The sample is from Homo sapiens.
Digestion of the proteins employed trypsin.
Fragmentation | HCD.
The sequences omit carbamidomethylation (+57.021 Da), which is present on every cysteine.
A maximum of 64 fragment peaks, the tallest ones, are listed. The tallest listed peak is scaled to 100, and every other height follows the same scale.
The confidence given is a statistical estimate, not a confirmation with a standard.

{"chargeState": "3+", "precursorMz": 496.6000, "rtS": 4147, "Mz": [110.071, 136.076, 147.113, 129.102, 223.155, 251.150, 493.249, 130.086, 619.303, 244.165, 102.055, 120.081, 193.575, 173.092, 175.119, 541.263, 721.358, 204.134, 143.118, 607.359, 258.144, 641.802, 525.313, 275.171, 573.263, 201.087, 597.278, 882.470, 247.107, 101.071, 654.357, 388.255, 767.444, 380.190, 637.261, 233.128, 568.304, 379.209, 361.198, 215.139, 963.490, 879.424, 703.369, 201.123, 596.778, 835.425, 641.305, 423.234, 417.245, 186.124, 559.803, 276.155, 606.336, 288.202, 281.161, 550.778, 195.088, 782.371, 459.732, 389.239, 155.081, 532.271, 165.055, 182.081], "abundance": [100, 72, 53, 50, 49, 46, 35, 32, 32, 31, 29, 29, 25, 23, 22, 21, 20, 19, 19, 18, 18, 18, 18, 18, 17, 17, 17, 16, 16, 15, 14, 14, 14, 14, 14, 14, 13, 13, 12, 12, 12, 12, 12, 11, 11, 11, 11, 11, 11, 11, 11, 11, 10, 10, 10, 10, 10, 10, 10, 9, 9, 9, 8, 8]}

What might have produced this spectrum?
HIQNIDIQ(deam)HLAGK (confidence 90%)

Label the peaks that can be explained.
147.113: y1
204.134: y2
275.171: y3
388.255: y4
525.313: y5
654.357: y6
767.444: y7
882.470: y8
251.150: b2
379.209: b3
493.249: b4
606.336: b5
721.358: b6
963.490: b8
550.778: b9++
129.102: y1-H2O
130.086: y1-NH3
186.124: y2-H2O
258.144: y3-NH3
361.198: b3-H2O
223.155: a2
380.190: int(IQ(deam)H)
101.071: Imm-Q
110.071: Imm-H

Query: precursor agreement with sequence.
By calculation the m/z is 496.6037, which means an error of -7.4 ppm.

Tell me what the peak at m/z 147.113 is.
m/z 147.113 is due to y1, that is, the last residue (K), charge 1+.

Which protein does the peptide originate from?
Apolipoprotein B-100 (APOB, P04114), residues 2272 to 2284.

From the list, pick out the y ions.
y1, y2, y3, y4, y5, y6, y7 and y8.